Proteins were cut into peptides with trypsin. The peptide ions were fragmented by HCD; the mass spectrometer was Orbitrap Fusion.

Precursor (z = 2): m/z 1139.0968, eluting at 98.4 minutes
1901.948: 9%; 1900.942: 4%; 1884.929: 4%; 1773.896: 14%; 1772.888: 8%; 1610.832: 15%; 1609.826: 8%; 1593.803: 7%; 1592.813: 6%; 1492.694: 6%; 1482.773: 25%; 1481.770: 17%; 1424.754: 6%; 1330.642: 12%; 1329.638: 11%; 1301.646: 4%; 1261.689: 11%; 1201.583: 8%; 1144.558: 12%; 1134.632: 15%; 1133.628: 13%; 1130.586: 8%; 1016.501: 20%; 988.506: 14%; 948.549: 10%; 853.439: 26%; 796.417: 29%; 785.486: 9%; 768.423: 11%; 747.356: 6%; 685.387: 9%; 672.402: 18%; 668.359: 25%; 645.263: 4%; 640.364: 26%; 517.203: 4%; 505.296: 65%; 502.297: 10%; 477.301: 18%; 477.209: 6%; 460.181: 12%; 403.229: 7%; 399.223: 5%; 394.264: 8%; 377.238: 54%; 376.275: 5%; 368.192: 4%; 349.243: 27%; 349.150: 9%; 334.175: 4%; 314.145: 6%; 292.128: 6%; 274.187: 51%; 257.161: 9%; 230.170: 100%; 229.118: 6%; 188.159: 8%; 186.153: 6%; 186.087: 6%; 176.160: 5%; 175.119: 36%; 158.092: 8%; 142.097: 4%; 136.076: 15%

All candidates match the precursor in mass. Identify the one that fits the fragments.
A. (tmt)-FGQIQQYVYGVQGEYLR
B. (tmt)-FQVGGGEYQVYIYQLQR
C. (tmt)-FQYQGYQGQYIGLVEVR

Which one? C, (tmt)-FQYQGYQGQYIGLVEVR.

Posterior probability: 0.99
Assignments: 175.119 = y1+; 274.187 = y2+; 403.229 = y3+; 502.297 = y4+; 672.402 = y6+; 785.486 = y7+; 948.549 = y8+; 1133.628 = y10+; 1261.689 = y11+; 1424.754 = y12+; 1481.770 = y13+; 1609.826 = y14+; 1772.888 = y15+; 1900.942 = y16+; 377.238 = b1+; 505.296 = b2+; 668.359 = b3+; 796.417 = b4+; 853.439 = b5+; 1016.501 = b6+; 1144.558 = b7+; 1201.583 = b8+; 1329.638 = b9+; 1492.694 = b10+; 158.092 = y1-NH3+; 257.161 = y2-NH3+; 1592.813 = y14-NH3+; 349.243 = a1+; 477.301 = a2+; 640.364 = a3+; 768.423 = a4+; 988.506 = a6+; 1301.646 = a9+; 1130.586 = precursor-NH3++; 186.087 = internal QG; 229.118 = internal VE; 292.128 = internal QY; 314.145 = internal QGQ; 334.175 = internal YIG; 349.150 = internal YQG; 399.223 = internal GLVE; 477.209 = internal QYQG; 136.076 = Imm-Y; 230.170 = intact tag; 1134.632 = y10+ iso1; 1330.642 = b9+ iso1; 1482.773 = y13+ iso1; 1593.803 = y14-NH3+ iso1; 1610.832 = y14+ iso1; 1773.896 = y15+ iso1; 1901.948 = y16+ iso1